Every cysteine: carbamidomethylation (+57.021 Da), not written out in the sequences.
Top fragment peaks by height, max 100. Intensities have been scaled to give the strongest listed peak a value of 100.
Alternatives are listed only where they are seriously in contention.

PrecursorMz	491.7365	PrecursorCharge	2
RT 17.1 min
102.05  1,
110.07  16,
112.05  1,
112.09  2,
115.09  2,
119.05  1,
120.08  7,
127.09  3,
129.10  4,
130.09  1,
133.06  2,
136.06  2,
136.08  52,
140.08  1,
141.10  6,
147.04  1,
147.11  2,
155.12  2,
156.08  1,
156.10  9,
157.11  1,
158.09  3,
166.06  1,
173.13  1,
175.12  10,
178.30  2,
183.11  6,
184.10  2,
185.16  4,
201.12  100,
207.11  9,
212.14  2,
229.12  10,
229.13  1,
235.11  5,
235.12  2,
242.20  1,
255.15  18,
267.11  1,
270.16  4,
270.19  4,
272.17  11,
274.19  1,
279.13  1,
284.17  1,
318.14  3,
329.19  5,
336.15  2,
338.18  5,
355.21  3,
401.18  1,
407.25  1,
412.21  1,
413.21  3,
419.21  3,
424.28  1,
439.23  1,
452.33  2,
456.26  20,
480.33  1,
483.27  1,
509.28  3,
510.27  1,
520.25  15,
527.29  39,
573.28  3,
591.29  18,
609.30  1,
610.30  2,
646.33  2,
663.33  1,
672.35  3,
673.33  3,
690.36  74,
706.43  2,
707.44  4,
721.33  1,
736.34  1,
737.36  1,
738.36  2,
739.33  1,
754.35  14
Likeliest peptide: DIYATM[Oxidation]PR
Confidence in the match: firm, 99%
PTMs: oxidation on M6
Calculated mass: 981.4590 Da
Error: -0.5 ppm
Share of listed intensity explained: 74%
Bonds covered: 6 of 7
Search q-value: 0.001
Residues whose order the peaks leave open: D1-I2
Ion assignments: 201.12 is a2+, 690.36 is y6-CH4SO+, 136.08 is Y immonium, 527.29 is y5-CH4SO+, 456.26 is y4-CH4SO+, 591.29 is y5+, 255.15 is y2-NH3+, 520.25 is y4+, 754.35 is y6+, 272.17 is y2+, 229.12 is b2+, 175.12 is y1+, 207.11 is internal-YA-CO, 235.11 is internal-YA, 573.28 is y5-H2O+, 355.21 is y3-CH4SO+, 318.14 is internal-YAT-H2O, 158.09 is y1-NH3+, 419.21 is y3+, 336.15 is internal-YAT, 112.09 is R-NH3 immonium, 157.11 is y1-H2O+, 736.34 is y6-H2O+

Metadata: Biological source: Scylla paramamosain. Digestion: trypsin. The instrument in this experiment was Orbitrap Fusion Lumos; ions were fragmented by HCD.